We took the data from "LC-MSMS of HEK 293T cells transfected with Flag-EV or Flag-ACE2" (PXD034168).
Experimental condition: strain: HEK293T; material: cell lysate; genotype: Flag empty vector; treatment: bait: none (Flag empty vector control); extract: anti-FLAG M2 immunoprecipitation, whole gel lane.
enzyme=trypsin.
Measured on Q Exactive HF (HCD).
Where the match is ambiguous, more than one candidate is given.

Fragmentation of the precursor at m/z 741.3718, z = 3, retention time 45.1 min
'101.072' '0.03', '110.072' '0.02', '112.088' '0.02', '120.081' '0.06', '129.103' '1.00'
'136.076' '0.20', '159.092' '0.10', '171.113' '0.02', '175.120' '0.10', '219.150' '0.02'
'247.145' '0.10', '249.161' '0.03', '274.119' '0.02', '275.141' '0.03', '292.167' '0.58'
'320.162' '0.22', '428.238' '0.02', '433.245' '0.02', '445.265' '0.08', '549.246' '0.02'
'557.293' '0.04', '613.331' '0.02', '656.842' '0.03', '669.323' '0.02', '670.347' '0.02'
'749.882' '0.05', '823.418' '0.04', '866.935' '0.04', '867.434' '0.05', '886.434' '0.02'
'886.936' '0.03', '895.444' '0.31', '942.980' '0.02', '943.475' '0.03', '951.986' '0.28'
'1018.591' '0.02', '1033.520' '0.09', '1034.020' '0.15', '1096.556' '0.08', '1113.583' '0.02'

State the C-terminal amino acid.
Residue: arginine (R).

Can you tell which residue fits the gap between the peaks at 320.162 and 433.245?
Between the peaks lies a gap of 113.083, matching leucine or isoleucine (L/I), for which the residue mass is 113.084.

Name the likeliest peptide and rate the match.
[Carbamidomethyl]-VYIGSFWAQPLQNTDNRR (85%)

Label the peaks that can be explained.
y1: 175.120
y3: 445.265
y9: 1113.583
y9++: 557.293
y11++: 656.842
y12++: 749.882
y13++: 823.418
y14++: 866.935
y15++: 895.444
y16++: 951.986
y17++: 1033.520
b2: 320.162
b3: 433.245
y3-NH3: 428.238
y9-NH3: 1096.556
y15-H2O++: 886.434
y15-NH3++: 886.936
y16-H2O++: 942.980
y16-NH3++: 943.475
a1: 129.103
a2: 292.167
int. IG: 171.113
int. PLQNTD: 669.323
Q immonium: 101.072
R-NH3 immonium: 112.088
F immonium: 120.081
Y immonium: 136.076
W immonium: 159.092
y14++ iso1: 867.434
y17++ iso1: 1034.020